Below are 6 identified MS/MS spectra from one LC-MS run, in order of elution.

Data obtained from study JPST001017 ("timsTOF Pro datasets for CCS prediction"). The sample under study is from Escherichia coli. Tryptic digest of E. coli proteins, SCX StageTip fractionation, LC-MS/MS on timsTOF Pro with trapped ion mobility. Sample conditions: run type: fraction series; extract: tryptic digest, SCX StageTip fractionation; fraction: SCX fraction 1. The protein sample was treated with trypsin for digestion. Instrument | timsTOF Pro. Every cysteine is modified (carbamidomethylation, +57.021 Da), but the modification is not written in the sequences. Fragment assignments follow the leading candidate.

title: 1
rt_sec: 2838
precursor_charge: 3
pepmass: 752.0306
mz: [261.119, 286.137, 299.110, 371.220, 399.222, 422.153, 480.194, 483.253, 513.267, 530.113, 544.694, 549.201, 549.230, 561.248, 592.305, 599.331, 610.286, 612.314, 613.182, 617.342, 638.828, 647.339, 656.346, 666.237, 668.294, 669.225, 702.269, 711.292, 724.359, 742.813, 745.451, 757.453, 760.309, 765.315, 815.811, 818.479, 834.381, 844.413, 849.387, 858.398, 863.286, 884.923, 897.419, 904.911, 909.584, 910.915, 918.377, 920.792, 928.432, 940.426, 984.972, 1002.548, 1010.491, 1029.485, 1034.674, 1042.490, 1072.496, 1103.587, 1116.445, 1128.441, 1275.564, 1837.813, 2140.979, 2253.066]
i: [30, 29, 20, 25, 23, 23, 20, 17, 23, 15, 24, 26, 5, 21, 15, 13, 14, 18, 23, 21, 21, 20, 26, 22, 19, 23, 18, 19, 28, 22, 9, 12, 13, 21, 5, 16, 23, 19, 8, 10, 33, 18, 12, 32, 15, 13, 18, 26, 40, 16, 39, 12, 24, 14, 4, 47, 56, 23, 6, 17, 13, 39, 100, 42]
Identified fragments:
| m/z | ion |
|---|---|
| 286.137 | b3 |
| 399.222 | b4 |
| 599.331 | y5-H2O |
| 617.342 | y5 |
| 745.451 | y6 |
| 834.381 | y15^2 |
| 884.923 | y16^2 |
| 928.432 | y17^2 |
| 984.972 | y18^2 |
| 1002.548 | y9 |
| 1010.491 | y19-CH4SO^2 |
| 1042.490 | y19^2 |
| 1103.587 | y10 |
| 1837.813 | y17-H2O |
| 2140.979 | y20 |
Top hit: IGDISTSNEM(ox)STADAKEDLIK
Confidence: confident, 99%
Runners-up: n/a
Mass error: +0.8 ppm
Explained intensity: 32%
Species: Escherichia coli
Precursor neutral mass: 2253.070 Da

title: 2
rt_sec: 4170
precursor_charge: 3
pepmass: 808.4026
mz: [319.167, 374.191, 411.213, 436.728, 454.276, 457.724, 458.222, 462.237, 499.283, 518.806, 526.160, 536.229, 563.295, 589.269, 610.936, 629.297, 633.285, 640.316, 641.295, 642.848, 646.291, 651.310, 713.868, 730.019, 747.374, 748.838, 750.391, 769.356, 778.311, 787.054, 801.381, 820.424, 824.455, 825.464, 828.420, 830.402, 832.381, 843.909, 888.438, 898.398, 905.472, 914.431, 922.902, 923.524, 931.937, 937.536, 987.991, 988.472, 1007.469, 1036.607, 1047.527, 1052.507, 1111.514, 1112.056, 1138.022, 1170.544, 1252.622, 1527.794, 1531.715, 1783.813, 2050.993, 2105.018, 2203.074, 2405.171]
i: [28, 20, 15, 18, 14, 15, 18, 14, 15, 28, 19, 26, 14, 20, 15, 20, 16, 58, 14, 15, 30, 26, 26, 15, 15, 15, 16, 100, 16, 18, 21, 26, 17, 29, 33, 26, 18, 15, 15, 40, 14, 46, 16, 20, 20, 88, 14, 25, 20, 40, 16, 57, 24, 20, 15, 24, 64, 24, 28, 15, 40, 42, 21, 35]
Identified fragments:
| m/z | ion |
|---|---|
| 458.222 | b4 |
| 518.806 | b9^2 |
| 640.316 | y6 |
| 713.868 | b12^2 |
| 769.356 | y7 |
| 824.455 | b7 |
| 898.398 | y8 |
| 937.536 | b8 |
| 1036.607 | b9 |
| 1047.527 | y18^2 |
| 1111.514 | y10 |
| 1112.056 | y19^2 |
Top hit: SIEQRPLIVM(ox)ENVEEGGFFGR
Confidence: confident, 99%
Runners-up: n/a
Mass error: -3.8 ppm
Explained intensity: 29%
Species: Escherichia coli
Precursor neutral mass: 2422.186 Da

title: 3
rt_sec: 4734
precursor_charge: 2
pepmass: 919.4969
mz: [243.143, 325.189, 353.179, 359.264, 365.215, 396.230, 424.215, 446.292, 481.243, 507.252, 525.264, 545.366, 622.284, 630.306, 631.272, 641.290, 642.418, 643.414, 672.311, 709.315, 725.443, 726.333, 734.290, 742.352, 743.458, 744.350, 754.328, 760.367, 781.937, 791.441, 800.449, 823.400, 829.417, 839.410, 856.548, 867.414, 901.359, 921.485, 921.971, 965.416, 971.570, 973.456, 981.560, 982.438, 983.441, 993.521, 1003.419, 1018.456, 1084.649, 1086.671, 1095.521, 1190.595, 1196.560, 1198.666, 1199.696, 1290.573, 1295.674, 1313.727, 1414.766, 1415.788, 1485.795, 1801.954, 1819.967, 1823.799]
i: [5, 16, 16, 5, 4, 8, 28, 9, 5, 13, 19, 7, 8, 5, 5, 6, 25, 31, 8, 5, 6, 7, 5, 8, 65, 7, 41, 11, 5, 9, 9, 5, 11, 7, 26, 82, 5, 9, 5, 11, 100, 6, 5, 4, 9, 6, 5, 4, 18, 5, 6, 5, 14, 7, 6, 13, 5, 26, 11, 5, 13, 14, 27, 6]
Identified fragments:
| m/z | ion |
|---|---|
| 325.189 | a3 |
| 353.179 | b3 |
| 359.264 | y3 |
| 424.215 | b4 |
| 446.292 | y4 |
| 507.252 | b5-H2O |
| 525.264 | b5 |
| 545.366 | y5 |
| 622.284 | b6-H2O |
| 642.418 | y6 |
| 725.443 | y7-H2O |
| 726.333 | a7 |
| 743.458 | y7 |
| 754.328 | b7 |
| 791.441 | y15-NH3^2 |
| 856.548 | y8 |
| 867.414 | b8 |
| 965.416 | b9-NH3 |
| 971.570 | y9 |
| 982.438 | b9 |
| 1084.649 | y10 |
| 1095.521 | b10 |
| 1196.560 | b11 |
| 1313.727 | y12 |
| 1414.766 | y13 |
| 1485.795 | y14 |
Top hit: (pyro)-QQLATDNIDITPVSVIK
Confidence: confident, 99%
Runners-up: n/a
Mass error: -2.2 ppm
Explained intensity: 66%
Species: Escherichia coli
Precursor neutral mass: 1836.979 Da

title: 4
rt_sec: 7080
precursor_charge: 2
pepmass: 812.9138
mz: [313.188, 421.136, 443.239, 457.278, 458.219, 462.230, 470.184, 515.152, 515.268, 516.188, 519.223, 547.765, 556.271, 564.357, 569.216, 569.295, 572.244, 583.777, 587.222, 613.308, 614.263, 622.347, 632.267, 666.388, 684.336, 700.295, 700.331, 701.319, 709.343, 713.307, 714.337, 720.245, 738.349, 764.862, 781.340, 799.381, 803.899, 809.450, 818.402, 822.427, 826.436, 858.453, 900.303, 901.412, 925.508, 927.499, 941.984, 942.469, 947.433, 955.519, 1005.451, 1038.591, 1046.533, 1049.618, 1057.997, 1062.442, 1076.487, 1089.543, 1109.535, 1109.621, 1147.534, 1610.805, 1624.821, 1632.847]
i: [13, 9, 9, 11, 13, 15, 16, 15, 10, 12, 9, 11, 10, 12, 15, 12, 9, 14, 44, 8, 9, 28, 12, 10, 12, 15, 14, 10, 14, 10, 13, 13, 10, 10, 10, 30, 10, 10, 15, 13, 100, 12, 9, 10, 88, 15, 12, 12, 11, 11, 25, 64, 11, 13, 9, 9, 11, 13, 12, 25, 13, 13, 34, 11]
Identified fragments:
| m/z | ion |
|---|---|
| 516.188 | b5 |
| 569.216 | b6-H2O |
| 587.222 | b6 |
| 622.347 | y6 |
| 700.295 | b7 |
| 799.381 | b8 |
| 803.899 | parent-H2O^2 |
| 826.436 | y8 |
| 925.508 | y9 |
| 1038.591 | y10 |
| 1109.621 | y11 |
Top hit: EGDDVALVGFGTFAVK
Confidence: probable, 90%
Runners-up: n/a
Mass error: -0.9 ppm
Explained intensity: 40%
Species: Escherichia coli
Precursor neutral mass: 1623.813 Da

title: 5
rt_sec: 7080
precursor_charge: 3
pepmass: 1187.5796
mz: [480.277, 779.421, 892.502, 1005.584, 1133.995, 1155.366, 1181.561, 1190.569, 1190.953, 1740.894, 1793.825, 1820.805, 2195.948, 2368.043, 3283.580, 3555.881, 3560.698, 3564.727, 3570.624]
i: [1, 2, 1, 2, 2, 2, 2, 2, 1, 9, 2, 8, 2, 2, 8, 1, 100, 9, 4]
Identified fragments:
| m/z | ion |
|---|---|
| 480.277 | y4 |
| 779.421 | y7 |
| 892.502 | y8 |
| 1005.584 | y9 |
| 1133.995 | b20^2 |
| 1181.561 | parent-H2O^3 |
| 1740.894 | y16 |
| 1820.805 | b16 |
| 2195.948 | b19 |
| 2368.043 | b21 |
| 3283.580 | y30 |
| 3560.698 | parent |
Top hit: YNPEVDTAPHSAFYEVPYDATTSLLDALGYIK
Confidence: probable, 90%
Runners-up: n/a
Mass error: +3.8 ppm
Explained intensity: 87%
Species: Escherichia coli
Precursor neutral mass: 3559.717 Da

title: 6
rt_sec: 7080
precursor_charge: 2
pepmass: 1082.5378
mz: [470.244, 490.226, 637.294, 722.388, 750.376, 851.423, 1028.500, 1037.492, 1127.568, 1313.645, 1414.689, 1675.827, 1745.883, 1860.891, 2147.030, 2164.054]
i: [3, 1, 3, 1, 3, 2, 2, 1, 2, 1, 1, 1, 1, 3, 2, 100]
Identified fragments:
| m/z | ion |
|---|---|
| 470.244 | y4 |
| 490.226 | b5 |
| 637.294 | b6 |
| 722.388 | a7 |
| 750.376 | b7 |
| 851.423 | b8 |
| 1028.500 | y9 |
| 1037.492 | b10 |
| 1127.568 | y10 |
| 1313.645 | y12 |
| 1414.689 | y13 |
| 1745.883 | y16 |
| 1860.891 | y17 |
| 2164.054 | parent |
Top hit: FGVDAFITGEVSEQTIHSAR
Confidence: probable, 90%
Runners-up: n/a
Mass error: +0.6 ppm
Explained intensity: 98%
Species: Escherichia coli
Precursor neutral mass: 2163.061 Da